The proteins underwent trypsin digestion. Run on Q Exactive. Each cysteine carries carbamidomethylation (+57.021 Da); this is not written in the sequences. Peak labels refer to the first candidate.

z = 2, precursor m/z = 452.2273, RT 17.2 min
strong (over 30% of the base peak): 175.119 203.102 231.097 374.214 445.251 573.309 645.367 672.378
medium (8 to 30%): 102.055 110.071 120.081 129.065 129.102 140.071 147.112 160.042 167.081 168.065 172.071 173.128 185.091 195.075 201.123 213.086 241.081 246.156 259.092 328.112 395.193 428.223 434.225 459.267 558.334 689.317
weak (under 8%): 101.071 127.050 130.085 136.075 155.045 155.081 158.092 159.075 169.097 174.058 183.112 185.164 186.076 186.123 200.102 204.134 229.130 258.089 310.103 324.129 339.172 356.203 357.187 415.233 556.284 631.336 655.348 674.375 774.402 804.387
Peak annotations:
y1 +R	175.119
y2 +A	246.156
y3 +Q	374.214
y4 +A	445.251
y5 +L	558.334
y6 +S	645.367
y7 +E	774.402
b2 +EE	259.092
y1-NH3	158.092
y2-NH3	229.130
y3-H2O	356.203
y3-NH3	357.187
y4-NH3	428.223
b2-H2O	241.081
b3-H2O	328.112
a1	102.055
a2	231.097
int(SL-CO)	173.128
int(SL-H2O)	183.112
int(AQ)	200.102
int(SL)	201.123
imm Q	101.071
Likeliest peptide: EESLAQAR
Estimated probability: 90%
PTMs: none; Elemental formula: C36H62N12O15; Calculated mass: 902.4458 Da; Explained intensity: 53%; Bonds covered: 7 of 7; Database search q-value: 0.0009